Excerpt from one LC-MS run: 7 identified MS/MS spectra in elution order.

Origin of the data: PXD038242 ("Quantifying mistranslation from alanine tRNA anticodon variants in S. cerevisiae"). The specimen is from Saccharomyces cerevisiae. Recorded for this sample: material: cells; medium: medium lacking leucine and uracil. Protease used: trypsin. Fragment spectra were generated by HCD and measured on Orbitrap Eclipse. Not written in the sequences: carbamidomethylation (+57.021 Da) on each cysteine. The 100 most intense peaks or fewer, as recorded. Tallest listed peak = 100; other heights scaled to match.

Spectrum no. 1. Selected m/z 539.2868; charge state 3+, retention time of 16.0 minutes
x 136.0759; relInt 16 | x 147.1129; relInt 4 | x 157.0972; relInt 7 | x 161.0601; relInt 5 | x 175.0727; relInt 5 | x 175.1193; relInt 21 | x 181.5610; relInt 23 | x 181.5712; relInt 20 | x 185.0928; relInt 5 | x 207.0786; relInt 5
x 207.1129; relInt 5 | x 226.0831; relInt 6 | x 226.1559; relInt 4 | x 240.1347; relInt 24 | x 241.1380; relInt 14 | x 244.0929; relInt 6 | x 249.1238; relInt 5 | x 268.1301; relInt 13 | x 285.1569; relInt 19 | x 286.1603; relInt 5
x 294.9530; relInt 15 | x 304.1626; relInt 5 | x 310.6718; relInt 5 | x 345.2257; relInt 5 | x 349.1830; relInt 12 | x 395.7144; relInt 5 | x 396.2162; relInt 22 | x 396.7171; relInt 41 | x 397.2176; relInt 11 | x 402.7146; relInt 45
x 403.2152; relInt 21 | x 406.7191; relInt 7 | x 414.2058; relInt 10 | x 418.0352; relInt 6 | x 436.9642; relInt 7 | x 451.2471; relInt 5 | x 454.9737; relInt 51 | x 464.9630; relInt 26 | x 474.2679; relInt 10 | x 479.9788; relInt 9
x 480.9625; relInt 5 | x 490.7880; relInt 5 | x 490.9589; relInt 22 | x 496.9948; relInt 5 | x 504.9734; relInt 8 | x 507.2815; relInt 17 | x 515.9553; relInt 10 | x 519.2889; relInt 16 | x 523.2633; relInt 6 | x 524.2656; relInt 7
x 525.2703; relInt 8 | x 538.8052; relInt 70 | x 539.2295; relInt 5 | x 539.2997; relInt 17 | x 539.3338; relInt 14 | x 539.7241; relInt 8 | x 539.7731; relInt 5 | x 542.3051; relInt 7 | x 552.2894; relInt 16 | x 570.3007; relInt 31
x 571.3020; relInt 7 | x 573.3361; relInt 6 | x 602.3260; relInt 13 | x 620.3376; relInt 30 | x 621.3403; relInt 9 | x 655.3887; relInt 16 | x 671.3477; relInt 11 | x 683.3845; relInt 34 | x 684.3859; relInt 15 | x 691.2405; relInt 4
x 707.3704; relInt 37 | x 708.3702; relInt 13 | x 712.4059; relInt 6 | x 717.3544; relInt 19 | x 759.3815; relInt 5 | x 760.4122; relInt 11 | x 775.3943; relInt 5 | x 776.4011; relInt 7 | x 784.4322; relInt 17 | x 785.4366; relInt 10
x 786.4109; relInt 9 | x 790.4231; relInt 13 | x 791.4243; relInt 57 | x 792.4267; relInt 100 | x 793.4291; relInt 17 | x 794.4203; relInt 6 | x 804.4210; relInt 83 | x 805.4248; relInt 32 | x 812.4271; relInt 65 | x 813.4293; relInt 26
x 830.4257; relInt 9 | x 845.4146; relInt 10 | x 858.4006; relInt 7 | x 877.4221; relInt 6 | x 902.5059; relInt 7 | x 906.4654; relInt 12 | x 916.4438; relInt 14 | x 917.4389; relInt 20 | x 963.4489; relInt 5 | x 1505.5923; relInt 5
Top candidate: RPQSTLEPSTK(+42.01)SSR (confidence 99%)
Mods: acetylation on K11; Theoretical neutral mass: 1614.8325 Da; Cleavages seen: 8 of 13; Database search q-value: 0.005; Taxon: Saccharomyces cerevisiae; Order not fixed by the main ion series: R1-T5
Peak labels:
y1 175.1193
y3 349.1830
y4 519.2889
y5 620.3376
y5^2 310.6718
y6 707.3704
y7 804.4210
y7^2 402.7146
b5 570.3007
b6 683.3845
b7 812.4271
b7^2 406.7191
y5-18 602.3260
y7-18 786.4109
y8-17 916.4438
b5-18 552.2894
b7-18 794.4203
a5 542.3051
a6 655.3887
a7 784.4322
y7^2 M+1 403.2152
b5 M+1 571.3020
y5 M+1 621.3403
b6 M+1 684.3859
y6 M+1 708.3702
a7 M+1 785.4366
y7 M+1 805.4248
b7 M+1 813.4293

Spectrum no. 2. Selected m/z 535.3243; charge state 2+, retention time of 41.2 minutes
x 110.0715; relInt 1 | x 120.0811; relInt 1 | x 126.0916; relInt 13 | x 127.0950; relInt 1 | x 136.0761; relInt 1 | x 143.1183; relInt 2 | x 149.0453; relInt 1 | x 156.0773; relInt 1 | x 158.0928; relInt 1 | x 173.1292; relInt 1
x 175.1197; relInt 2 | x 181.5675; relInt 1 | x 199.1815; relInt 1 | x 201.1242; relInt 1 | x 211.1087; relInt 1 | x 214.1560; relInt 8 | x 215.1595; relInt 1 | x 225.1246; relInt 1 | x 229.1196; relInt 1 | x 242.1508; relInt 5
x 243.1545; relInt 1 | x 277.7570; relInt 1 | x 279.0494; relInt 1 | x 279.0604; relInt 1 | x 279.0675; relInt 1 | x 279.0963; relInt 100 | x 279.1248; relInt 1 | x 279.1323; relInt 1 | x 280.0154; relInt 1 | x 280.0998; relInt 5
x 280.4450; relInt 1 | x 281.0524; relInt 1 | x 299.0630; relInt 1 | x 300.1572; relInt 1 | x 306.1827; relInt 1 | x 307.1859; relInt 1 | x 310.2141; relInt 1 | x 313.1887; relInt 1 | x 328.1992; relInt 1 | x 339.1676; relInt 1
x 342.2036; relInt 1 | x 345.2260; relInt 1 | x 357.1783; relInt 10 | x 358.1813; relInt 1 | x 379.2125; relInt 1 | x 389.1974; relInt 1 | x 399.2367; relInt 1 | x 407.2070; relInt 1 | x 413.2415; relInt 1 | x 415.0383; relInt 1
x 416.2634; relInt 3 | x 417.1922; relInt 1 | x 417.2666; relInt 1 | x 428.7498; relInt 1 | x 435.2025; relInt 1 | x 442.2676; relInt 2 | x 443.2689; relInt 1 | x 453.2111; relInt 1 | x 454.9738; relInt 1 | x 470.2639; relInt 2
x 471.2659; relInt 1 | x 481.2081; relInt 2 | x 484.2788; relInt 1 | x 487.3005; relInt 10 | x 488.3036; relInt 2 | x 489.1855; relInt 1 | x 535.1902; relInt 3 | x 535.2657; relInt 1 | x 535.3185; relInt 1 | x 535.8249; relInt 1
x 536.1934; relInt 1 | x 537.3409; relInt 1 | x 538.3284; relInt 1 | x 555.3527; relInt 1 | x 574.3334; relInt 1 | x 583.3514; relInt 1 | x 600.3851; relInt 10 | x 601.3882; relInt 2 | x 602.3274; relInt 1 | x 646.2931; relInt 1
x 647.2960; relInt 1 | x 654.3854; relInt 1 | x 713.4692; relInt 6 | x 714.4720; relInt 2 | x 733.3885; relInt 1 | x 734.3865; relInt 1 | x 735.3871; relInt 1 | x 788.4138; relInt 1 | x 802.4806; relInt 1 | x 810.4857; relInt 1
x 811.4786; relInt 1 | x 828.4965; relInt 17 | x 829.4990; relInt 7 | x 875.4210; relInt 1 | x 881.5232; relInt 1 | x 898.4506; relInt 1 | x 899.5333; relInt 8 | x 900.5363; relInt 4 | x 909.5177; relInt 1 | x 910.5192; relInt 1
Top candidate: K(+42.01)ADLLAAK(+42.01)R (confidence 90%)
Mods: acetylation on K1 and acetylation on K8; Theoretical neutral mass: 1068.6291 Da; Cleavages seen: 8 of 8; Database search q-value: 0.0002; Taxon: Saccharomyces cerevisiae; Order not fixed by the main ion series: none
Peak labels:
y1 175.1197
y2 345.2260
y3 416.2634
y4 487.3005
y5 600.3851
y6 713.4692
y7 828.4965
y8 899.5333
b2 242.1508
b3 357.1783
b4 470.2639
b5 583.3514
b6 654.3854
y1-17 158.0928
y2-17 328.1992
y3-17 399.2367
y7-18 810.4857
y8-18 881.5232
b2-17 225.1246
b3-18 339.1676
a1 143.1183
a2 214.1560
a4 442.2676
a5 555.3527
DL-28 internal 201.1242
DL internal 229.1196
ADL internal 300.1572
AAK(+42.01) internal 313.1887
DLL internal 342.2036
ADLL internal 413.2415
K(ac)-17 immonium 126.0916
K(ac)-17 immonium M+1 127.0950
a2 M+1 215.1595
b2 M+1 243.1545
b3 M+1 358.1813
y3 M+1 417.2666
a4 M+1 443.2689
b4 M+1 471.2659
y4 M+1 488.3036
y5 M+1 601.3882
y6 M+1 714.4720
y7 M+1 829.4990
y8 M+1 900.5363

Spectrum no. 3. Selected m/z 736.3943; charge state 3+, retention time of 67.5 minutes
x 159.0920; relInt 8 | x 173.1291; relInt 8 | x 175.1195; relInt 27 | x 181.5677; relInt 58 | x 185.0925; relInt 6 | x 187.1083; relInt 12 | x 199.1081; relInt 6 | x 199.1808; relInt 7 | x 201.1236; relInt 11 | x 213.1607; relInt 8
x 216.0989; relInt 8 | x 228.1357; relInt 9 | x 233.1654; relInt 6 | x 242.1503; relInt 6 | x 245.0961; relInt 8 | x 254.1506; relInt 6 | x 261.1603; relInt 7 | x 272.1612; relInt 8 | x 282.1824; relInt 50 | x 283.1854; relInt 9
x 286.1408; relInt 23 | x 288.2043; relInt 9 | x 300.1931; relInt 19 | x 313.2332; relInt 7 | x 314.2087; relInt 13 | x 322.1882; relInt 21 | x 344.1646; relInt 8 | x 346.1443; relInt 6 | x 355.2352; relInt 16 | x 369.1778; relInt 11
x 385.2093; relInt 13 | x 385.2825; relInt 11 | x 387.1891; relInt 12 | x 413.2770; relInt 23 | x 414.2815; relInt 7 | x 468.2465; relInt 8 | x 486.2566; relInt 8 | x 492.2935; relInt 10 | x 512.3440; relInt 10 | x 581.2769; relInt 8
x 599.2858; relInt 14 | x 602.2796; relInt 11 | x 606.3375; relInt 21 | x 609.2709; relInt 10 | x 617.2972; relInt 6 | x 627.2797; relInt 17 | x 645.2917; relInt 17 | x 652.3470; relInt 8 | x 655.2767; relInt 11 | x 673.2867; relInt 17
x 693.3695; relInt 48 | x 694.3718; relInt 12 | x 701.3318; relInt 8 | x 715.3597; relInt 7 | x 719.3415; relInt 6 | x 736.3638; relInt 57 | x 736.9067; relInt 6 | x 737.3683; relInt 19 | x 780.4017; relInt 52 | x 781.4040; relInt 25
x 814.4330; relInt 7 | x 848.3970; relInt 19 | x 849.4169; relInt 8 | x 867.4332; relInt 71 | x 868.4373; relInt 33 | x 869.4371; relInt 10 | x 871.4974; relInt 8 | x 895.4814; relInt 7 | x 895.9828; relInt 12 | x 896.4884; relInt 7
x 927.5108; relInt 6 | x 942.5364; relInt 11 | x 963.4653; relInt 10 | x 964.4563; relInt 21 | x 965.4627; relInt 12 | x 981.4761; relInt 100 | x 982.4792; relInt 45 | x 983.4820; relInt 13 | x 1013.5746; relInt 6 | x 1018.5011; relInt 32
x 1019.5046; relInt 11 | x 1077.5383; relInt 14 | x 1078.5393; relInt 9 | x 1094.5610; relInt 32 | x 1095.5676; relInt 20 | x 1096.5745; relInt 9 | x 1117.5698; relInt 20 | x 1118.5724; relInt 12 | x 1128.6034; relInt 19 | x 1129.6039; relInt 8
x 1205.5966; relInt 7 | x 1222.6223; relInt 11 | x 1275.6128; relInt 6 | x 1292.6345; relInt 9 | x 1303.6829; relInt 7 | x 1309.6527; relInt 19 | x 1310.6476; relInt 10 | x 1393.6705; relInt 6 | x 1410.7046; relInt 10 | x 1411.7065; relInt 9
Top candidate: VSLLVDK(+42.01)TSQLNSSSNK(+42.01)FR (confidence 90%)
Mods: acetylation on K7 and acetylation on K17; Theoretical neutral mass: 2206.1594 Da; Cleavages seen: 16 of 18; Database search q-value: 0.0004; Taxon: Saccharomyces cerevisiae; Order not fixed by the main ion series: V1-S2, D6-K7
Peak labels:
y1 175.1195
y2 322.1882
y3 492.2935
y4 606.3375
y5 693.3695
y6 780.4017
y7 867.4332
y8 981.4761
y9 1094.5610
y10 1222.6223
y11 1309.6527
y12 1410.7046
b2 187.1083
b3 300.1931
b4 413.2770
b5 512.3440
y7-18 849.4169
y8-18 963.4653
y8-17 964.4563
y9-17 1077.5383
y10-17 1205.5966
y11-17 1292.6345
y12-17 1393.6705
b3-18 282.1824
a4 385.2825
SL-28 internal 173.1291
SL internal 201.1236
LV internal 213.1607
SQ internal 216.0989
LN internal 228.1357
QL internal 242.1503
K(+42.01)T-18 internal 254.1506
K(+42.01)T internal 272.1612
DK(+42.01) internal 286.1408
SLL internal 314.2087
DK(+42.01)T-18 internal 369.1778
VDK(+42.01) internal 385.2093
DK(+42.01)T internal 387.1891
VDK(+42.01)T internal 486.2566
b3-18 M+1 283.1854
b4 M+1 414.2815
y5 M+1 694.3718
y6 M+1 781.4040
y7 M+1 868.4373
y7 M+2 869.4371
y8-17 M+1 965.4627
y8 M+1 982.4792
y8 M+2 983.4820
y9-17 M+1 1078.5393
y9 M+1 1095.5676
y9 M+2 1096.5745
y11 M+1 1310.6476
y12 M+1 1411.7065

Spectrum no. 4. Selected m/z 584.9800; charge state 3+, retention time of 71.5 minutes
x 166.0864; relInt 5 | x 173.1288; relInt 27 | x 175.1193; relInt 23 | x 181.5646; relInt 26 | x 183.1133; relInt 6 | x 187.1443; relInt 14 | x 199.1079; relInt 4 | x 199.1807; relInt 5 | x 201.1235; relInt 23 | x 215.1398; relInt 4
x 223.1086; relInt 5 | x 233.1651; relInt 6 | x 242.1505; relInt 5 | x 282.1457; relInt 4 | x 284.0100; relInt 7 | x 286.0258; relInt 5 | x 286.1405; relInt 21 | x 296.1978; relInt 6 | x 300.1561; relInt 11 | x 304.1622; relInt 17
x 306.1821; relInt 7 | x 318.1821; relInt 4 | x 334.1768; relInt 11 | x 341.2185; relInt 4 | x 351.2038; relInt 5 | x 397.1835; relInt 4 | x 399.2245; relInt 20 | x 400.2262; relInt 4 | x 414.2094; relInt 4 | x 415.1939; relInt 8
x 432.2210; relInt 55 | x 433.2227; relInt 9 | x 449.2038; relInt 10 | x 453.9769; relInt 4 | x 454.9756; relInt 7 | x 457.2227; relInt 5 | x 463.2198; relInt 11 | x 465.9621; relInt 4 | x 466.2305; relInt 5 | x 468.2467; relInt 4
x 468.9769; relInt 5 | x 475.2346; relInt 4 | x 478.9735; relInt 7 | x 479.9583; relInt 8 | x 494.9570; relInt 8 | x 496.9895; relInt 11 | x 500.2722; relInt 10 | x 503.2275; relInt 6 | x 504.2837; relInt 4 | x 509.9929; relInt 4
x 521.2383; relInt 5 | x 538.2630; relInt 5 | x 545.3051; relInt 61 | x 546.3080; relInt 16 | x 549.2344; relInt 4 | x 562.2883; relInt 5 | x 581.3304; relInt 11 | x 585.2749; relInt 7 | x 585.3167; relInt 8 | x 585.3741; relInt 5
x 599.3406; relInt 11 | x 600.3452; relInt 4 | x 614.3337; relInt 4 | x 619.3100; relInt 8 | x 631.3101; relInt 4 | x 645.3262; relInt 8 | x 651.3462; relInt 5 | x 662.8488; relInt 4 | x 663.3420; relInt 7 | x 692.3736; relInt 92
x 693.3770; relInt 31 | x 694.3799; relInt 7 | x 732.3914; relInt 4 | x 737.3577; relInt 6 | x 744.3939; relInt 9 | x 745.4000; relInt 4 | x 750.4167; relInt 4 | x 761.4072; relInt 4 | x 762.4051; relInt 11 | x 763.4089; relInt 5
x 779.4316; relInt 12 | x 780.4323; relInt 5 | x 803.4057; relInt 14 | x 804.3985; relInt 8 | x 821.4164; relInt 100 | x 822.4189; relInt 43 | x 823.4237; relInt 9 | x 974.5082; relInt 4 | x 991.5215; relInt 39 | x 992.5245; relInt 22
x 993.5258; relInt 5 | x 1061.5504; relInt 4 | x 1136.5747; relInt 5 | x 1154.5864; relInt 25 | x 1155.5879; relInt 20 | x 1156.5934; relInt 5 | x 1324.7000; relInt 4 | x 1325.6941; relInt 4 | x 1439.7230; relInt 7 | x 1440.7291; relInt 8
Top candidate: VTIDK(+42.01)YK(+42.01)EFLQER (confidence 90%)
Mods: acetylation on K5 and acetylation on K7; Theoretical neutral mass: 1751.9094 Da; Cleavages seen: 11 of 12; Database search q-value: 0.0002; Taxon: Saccharomyces cerevisiae; Order not fixed by the main ion series: V1-T2
Peak labels:
y1 175.1193
y2 304.1622
y3 432.2210
y4 545.3051
y5 692.3736
y6 821.4164
y7 991.5215
y8 1154.5864
y9 1324.7000
y9^2 662.8488
y10 1439.7230
b2 201.1235
b5 599.3406
b6 762.4051
b8 1061.5504
y3-18 414.2094
y3-17 415.1939
y6-18 803.4057
y8-18 1136.5747
b2-18 183.1133
b3-18 296.1978
b5-18 581.3304
b6-18 744.3939
a2 173.1288
TI-28 internal 187.1443
TI internal 215.1398
LQ internal 242.1505
K(+42.01)E-18 internal 282.1457
DK(+42.01) internal 286.1405
K(+42.01)E internal 300.1561
K(+42.01)Y-28 internal 306.1821
K(+42.01)Y internal 334.1768
IDK(+42.01) internal 399.2245
DK(+42.01)Y internal 449.2038
YK(+42.01)E internal 463.2198
TIDK(+42.01) internal 500.2722
K(+42.01)YK(+42.01) internal 504.2837
IDK(+42.01)Y internal 562.2883
DK(+42.01)YK(+42.01) internal 619.3100
IDK(+42.01) internal M+1 400.2262
y3 M+1 433.2227
y4 M+1 546.3080
b5 M+1 600.3452
y5 M+1 693.3770
y5 M+2 694.3799
b6-18 M+1 745.4000
b6 M+1 763.4089
y6 M+1 822.4189
y6 M+2 823.4237
y7 M+1 992.5245
y7 M+2 993.5258
y8 M+1 1155.5879
y8 M+2 1156.5934
y9 M+1 1325.6941
y10 M+1 1440.7291

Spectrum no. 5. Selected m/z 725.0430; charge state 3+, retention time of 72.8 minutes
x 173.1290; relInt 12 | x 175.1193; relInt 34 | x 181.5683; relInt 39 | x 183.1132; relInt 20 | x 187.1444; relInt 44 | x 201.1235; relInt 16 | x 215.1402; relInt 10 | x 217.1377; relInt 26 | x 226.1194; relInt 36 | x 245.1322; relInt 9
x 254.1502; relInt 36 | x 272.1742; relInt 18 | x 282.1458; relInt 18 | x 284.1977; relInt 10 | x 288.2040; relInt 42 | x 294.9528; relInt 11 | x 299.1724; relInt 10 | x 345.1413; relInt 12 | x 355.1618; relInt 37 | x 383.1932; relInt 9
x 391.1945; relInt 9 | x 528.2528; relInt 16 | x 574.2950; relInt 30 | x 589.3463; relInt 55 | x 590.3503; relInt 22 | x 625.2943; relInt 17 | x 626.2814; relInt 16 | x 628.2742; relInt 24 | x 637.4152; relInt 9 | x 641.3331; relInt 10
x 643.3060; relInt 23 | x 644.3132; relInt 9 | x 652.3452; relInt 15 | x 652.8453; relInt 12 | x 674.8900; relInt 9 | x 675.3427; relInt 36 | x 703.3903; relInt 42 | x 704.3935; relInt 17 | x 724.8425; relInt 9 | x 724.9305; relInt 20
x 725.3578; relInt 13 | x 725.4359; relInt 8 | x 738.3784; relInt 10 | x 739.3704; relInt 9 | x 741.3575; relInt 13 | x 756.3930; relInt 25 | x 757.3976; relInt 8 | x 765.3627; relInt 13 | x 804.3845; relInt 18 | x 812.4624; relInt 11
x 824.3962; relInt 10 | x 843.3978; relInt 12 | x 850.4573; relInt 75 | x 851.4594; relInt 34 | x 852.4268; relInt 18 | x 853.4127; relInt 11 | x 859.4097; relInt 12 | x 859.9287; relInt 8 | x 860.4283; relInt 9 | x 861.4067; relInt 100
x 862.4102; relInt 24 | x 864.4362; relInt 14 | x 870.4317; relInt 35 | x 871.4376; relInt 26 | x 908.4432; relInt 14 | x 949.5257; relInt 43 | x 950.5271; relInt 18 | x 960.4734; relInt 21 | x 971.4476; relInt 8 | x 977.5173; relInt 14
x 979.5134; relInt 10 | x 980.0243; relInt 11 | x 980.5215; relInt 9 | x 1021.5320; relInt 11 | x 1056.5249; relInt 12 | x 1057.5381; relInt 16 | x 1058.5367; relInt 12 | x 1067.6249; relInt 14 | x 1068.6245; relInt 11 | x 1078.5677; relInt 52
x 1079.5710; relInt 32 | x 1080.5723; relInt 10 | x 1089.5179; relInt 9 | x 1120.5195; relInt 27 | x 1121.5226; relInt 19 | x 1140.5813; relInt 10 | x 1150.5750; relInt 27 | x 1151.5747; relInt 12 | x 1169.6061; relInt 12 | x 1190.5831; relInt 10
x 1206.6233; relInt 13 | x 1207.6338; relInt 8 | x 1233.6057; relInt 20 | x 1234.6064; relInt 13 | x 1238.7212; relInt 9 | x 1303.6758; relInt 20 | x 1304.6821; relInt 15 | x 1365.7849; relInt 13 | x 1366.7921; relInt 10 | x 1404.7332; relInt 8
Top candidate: QK(+42.01)TQDINPQEVFNPFK(+42.01)R (confidence 90%)
Mods: acetylation on K2 and acetylation on K16; Theoretical neutral mass: 2172.0964 Da; Cleavages seen: 11 of 16; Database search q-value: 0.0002; Taxon: Saccharomyces cerevisiae; Order not fixed by the main ion series: Q1-K2, T3-D5, P14-K16
Peak labels:
y1 175.1193
y4 589.3463
y5 703.3903
y6 850.4573
y7 949.5257
y8 1078.5677
y9 1206.6233
y10 1303.6758
y10^2 652.3452
b2 299.1724
b5 643.3060
b6 756.3930
b7 870.4317
b2-17 282.1458
b3-17 383.1932
b5-18 625.2943
b5-17 626.2814
b6-18 738.3784
b7-18 852.4268
b7-17 853.4127
TQD internal 345.1413
PQE internal 355.1618
y4 M+1 590.3503
b5 M+1 644.3132
y10^2 M+1 652.8453
y5 M+1 704.3935
b6 M+1 757.3976
y6 M+1 851.4594
b7 M+1 871.4376
y7 M+1 950.5271
y8 M+1 1079.5710
y8 M+2 1080.5723
y9 M+1 1207.6338
y10 M+1 1304.6821

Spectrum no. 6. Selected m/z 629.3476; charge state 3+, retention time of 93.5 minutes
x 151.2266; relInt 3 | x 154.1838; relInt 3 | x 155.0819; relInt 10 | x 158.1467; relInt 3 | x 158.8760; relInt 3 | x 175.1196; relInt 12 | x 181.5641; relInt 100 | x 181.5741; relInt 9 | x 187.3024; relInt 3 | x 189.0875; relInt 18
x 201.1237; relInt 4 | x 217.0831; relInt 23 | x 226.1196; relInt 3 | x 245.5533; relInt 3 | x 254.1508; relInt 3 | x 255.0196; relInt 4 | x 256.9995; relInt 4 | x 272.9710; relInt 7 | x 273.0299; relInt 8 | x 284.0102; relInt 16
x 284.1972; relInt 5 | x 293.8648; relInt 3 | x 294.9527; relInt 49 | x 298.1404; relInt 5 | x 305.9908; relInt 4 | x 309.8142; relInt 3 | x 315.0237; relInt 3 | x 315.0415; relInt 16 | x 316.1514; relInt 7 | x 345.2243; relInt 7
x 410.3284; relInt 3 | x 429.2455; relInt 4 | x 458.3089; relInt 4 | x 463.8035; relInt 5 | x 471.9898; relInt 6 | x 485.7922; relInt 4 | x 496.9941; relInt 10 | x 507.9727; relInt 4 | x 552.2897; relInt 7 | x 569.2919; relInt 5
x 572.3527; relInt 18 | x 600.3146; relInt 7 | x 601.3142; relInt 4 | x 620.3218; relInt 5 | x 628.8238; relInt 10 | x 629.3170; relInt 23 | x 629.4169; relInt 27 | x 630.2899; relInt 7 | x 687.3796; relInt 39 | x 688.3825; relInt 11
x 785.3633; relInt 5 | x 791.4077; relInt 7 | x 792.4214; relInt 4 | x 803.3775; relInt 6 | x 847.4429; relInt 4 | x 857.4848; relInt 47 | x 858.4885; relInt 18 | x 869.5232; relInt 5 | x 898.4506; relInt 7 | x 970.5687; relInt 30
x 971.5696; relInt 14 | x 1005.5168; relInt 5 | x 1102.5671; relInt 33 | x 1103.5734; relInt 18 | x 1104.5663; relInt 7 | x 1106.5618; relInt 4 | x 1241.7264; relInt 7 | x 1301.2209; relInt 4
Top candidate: SELSDLGTLIK(+42.01)DNLK(+42.01)R (confidence 90%)
Mods: acetylation on K11 and acetylation on K15; Theoretical neutral mass: 1885.0157 Da; Cleavages seen: 10 of 15; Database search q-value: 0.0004; Taxon: Saccharomyces cerevisiae; Order not fixed by the main ion series: S1-E2, L3-L6, G7-T8
Peak labels:
y1 175.1196
y2 345.2243
y3 458.3089
y4 572.3527
y5 687.3796
y6 857.4848
y6^2 429.2455
y7 970.5687
y7^2 485.7922
y10 1241.7264
b2 217.0831
b8 803.3775
b8-18 785.3633
b9-18 898.4506
a2 189.0875
LSD-18 internal 298.1404
LSD internal 316.1514
y5 M+1 688.3825
y6 M+1 858.4885
y7 M+1 971.5696

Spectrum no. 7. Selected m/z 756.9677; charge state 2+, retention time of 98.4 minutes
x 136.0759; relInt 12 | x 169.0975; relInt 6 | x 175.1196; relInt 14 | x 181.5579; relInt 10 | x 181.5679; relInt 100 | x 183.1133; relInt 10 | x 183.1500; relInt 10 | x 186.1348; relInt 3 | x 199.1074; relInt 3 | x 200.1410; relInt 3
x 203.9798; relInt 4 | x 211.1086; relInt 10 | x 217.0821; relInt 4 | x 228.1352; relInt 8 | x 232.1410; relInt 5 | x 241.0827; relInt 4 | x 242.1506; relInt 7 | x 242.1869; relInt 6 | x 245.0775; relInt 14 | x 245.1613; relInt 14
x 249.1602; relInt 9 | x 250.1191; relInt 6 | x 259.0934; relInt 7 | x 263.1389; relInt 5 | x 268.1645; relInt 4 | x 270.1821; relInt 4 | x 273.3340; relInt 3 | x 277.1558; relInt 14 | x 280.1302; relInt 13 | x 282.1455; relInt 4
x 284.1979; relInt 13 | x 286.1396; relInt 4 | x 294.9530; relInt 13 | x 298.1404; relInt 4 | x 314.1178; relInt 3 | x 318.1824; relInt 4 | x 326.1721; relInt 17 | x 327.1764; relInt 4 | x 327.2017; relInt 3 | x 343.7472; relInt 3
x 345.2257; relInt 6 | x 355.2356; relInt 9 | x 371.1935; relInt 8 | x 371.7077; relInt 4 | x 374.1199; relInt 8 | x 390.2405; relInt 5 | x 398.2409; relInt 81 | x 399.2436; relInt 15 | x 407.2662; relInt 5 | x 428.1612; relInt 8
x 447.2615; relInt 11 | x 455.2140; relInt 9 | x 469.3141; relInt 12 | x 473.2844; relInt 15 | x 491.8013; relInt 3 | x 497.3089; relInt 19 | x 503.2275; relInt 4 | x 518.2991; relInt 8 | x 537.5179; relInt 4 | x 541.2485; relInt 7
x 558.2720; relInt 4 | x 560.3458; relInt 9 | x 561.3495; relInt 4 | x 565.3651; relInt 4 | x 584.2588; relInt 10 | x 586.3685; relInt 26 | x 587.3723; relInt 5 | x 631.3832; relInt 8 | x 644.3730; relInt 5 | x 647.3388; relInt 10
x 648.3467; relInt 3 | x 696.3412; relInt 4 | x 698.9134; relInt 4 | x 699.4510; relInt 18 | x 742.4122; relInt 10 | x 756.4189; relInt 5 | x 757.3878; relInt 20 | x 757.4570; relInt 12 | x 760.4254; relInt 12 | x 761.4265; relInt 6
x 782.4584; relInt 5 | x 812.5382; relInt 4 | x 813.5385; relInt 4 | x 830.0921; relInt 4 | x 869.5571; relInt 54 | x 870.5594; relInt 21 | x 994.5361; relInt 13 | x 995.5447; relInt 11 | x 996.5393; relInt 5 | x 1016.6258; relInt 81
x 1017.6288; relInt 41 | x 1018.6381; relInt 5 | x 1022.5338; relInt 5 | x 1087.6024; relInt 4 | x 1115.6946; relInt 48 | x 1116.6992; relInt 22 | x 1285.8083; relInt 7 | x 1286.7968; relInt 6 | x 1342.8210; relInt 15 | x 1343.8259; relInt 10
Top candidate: K(+42.01)GK(+42.01)VFGLILGALGR (confidence 90%)
Mods: acetylation on K1 and acetylation on K3; Theoretical neutral mass: 1511.9188 Da; Cleavages seen: 12 of 13; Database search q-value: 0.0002; Taxon: Saccharomyces cerevisiae; Order not fixed by the main ion series: G10-A11
Peak labels:
y1 175.1196
y2 232.1410
y3 345.2257
y5 473.2844
y6 586.3685
y7 699.4510
y8 812.5382
y9 869.5571
y10 1016.6258
y11 1115.6946
y12 1285.8083
y13 1342.8210
b2 228.1352
b3 398.2409
b4 497.3089
b5 644.3730
b2-17 211.1086
a2 200.1410
a4 469.3141
LGA internal 242.1506
K(+42.01)V-28 internal 242.1869
K(+42.01)V internal 270.1821
GLI internal 284.1979
FGL internal 318.1824
GK(+42.01)V internal 327.2017
ILGA internal 355.2356
b3 M+1 399.2436
y6 M+1 587.3723
y9 M+1 870.5594
y10 M+1 1017.6288
y10 M+2 1018.6381
y11 M+1 1116.6992
y13 M+1 1343.8259